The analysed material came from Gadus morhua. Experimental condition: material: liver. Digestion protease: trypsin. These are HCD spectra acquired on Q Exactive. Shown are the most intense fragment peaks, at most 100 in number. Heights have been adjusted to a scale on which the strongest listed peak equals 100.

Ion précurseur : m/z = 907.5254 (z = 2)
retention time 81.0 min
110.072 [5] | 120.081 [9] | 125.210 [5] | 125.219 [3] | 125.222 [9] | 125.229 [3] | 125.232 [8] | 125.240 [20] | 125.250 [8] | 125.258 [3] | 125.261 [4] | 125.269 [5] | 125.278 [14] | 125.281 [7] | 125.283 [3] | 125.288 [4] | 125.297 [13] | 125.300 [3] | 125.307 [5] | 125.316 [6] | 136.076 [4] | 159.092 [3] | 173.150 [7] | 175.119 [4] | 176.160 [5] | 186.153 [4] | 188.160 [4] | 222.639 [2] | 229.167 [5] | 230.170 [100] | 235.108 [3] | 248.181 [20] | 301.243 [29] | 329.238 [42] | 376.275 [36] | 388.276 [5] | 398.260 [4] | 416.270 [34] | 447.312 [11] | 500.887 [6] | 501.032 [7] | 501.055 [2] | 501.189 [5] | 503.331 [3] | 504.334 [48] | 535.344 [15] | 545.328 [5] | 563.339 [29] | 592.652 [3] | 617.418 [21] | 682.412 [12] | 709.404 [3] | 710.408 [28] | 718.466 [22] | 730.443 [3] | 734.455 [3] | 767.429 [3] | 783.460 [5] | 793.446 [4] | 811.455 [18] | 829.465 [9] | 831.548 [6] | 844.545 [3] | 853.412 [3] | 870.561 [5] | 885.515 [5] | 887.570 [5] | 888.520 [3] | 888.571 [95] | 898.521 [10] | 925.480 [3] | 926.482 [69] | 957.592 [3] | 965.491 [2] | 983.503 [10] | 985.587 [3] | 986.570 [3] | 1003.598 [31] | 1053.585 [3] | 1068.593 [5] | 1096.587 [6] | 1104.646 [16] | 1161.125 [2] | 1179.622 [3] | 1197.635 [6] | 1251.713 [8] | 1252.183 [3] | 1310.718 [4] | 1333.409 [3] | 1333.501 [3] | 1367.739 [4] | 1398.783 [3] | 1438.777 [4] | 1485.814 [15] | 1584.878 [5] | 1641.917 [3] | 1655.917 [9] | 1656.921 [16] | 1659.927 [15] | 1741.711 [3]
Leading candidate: (tmt)-VSFFTN(deam)GLTLGAK(tmt)
How sure: 99%
Other possibilities: none found
PTMs: a TMT 6/10/11-plex tag on the N-terminus, deamidation on N6 and a TMT 6/10/11-plex tag on K13
Chemical formula: C79[13C]8H138N16[15N]2O23
Bonds covered: 12 of 12
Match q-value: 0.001
Order taken from the database: none
Assignments: 376.28 [y1+] | 447.31 [y2+] | 504.33 [y3+] | 617.42 [y4+] | 718.47 [y5+] | 831.55 [y6+] | 888.57 [y7+] | 1003.60 [y8+] | 1104.65 [y9+] | 1251.71 [y10+] | 1398.78 [y11+] | 1485.81 [y12+] | 329.24 [b1+] | 416.27 [b2+] | 563.34 [b3+] | 710.41 [b4+] | 811.46 [b5+] | 926.48 [b6+] | 983.50 [b7+] | 1096.59 [b8+] | 1197.64 [b9+] | 1310.72 [b10+] | 1367.74 [b11+] | 1438.78 [b12+] | 870.56 [y7-H2O+] | 985.59 [y8-H2O+] | 986.57 [y8-NH3+] | 398.26 [b2-H2O+] | 545.33 [b3-H2O+] | 793.45 [b5-H2O+] | 965.49 [b7-H2O+] | 1179.62 [b9-H2O+] | 301.24 [a1+] | 388.28 [a2+] | 535.34 [a3+] | 682.41 [a4+] | 783.46 [a5+] | 1068.59 [a8+] | 898.52 [p-H2O++] | 235.11 [int SF] | 120.08 [F immonium] | 230.17 [whole tag]